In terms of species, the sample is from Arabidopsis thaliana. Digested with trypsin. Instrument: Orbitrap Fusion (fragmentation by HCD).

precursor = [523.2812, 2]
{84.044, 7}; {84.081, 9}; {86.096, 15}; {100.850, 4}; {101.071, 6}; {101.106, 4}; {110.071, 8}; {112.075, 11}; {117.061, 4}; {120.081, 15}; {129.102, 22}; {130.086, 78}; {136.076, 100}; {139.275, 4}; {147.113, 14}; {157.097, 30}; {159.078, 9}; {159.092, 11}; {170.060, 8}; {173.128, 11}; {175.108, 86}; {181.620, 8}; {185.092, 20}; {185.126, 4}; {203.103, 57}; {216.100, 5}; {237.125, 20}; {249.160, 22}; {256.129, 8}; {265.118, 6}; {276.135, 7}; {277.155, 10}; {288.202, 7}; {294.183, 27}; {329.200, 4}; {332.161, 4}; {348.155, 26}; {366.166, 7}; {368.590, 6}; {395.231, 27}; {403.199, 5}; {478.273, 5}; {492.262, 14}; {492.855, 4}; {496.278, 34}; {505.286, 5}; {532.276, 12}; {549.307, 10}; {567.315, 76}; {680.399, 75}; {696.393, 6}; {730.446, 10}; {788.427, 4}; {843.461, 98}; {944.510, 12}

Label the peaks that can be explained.
  84.081 K-NH3 immonium
  86.096 L/I immonium
  101.106 K immonium
  120.081 F immonium
  129.102 y1-H2O
  130.086 y1-NH3
  136.076 Y immonium
  147.113 y1
  175.108 a2
  185.092 b2-H2O
  203.103 b2
  237.125 internal TY-CO
  265.118 internal TY
  277.155 y2-NH3
  294.183 y2
  348.155 b3-H2O
  366.166 b3
  395.231 y3
  496.278 y4
  532.276 b5-H2O
  549.307 y5-H2O
  567.315 y5
  680.399 y6
  843.461 y7
  944.510 y8

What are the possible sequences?
TTYLATTFK
Conf.: 99%
Could also be: nothing close

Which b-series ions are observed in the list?
b2 and b3.